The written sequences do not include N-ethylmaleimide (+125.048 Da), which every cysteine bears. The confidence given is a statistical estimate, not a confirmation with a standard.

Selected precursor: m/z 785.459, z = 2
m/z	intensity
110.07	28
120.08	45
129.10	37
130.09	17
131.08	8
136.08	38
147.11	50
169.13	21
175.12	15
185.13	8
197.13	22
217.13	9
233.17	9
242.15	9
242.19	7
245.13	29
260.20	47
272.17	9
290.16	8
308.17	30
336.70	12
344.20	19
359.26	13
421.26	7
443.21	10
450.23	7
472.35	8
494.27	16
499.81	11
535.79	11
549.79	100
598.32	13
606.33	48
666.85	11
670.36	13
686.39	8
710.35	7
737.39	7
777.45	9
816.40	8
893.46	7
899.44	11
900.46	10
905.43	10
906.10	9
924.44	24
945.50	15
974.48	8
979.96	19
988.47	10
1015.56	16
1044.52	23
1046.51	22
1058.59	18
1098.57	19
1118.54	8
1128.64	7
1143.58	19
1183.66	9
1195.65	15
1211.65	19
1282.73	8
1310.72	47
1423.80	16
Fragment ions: 147.11: y1 +K, 260.20: y2 +I, 359.26: y3 +V, 472.35: y4 +L, 499.81: y8²⁺, 245.13: b2 +[Delta:H(2)C(2)]-FA, 344.20: b3 +V, 1098.57: b9, 549.79: b9²⁺, 1211.65: b10 +L, 606.33: b10²⁺, 1310.72: b11 +V, 1423.80: b12 +I, 129.10: y1-H2O, 130.09: y1-NH3, 242.19: y2-H2O, 217.13: a2, 1183.66: a10, 1282.73: a11, 242.15: int. QL, 120.08: imm(F)
First choice: [Delta:H(2)C(2)]-FAVLDRNQQLVIK [likely]
Precursor neutral mass: 1568.903 Da

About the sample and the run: The sample was sourced from Drosophila melanogaster. Sample conditions: strain: S2R+; material: cells; genotype: control knockdown (lacZ dsRNA). Digest: trypsin. Run on Q Exactive Plus, fragmented with HCD.